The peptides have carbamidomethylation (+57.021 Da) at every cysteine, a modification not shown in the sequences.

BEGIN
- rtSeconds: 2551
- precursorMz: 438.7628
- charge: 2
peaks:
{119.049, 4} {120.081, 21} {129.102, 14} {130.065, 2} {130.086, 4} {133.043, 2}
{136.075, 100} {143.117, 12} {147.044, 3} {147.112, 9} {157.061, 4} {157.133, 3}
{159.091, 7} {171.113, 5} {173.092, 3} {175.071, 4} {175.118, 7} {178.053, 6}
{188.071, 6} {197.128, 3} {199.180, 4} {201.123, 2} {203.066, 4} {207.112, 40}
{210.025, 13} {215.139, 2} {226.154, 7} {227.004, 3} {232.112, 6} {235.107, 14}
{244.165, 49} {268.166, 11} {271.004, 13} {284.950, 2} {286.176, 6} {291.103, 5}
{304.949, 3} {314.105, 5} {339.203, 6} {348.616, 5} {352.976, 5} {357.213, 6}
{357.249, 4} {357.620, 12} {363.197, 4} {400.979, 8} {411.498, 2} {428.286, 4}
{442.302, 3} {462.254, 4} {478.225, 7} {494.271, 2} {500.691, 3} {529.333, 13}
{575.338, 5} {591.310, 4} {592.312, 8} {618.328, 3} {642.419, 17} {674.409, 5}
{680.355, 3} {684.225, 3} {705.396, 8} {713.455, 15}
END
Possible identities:
1. YALTALPK, 0.99
Mods: none
Elemental formula: C42H69N9O11
Precursor error: -0.7 ppm
Intensity explained: 57%
Backbone bonds with an ion: 7 of 7
Order not fixed by the main ion series: none
Peaks accounted for:
m/z 147.112: y1
m/z 244.165: y2
m/z 357.249: y3
m/z 428.286: y4
m/z 529.333: y5
m/z 642.419: y6
m/z 713.455: y7
m/z 235.107: b2
m/z 129.102: y1-H2O
m/z 130.086: y1-NH3
m/z 226.154: y2-H2O
m/z 207.112: a2
m/z 173.092: internal TA
m/z 197.128: internal LT-H2O
m/z 215.139: internal LT
m/z 268.166: internal ALT-H2O
m/z 286.176: internal ALT
m/z 357.213: internal ALTA
m/z 136.075: immonium Y

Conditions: Conditions of this sample: organism: Brassica napus; material: rapeseed protein isolate; extract: alkaline extraction, acid precipitation, soluble at pH 7.2, ultrafiltration 3 kDa. For digestion, trypsin was used. Run on Orbitrap Exploris 480, fragmented with HCD.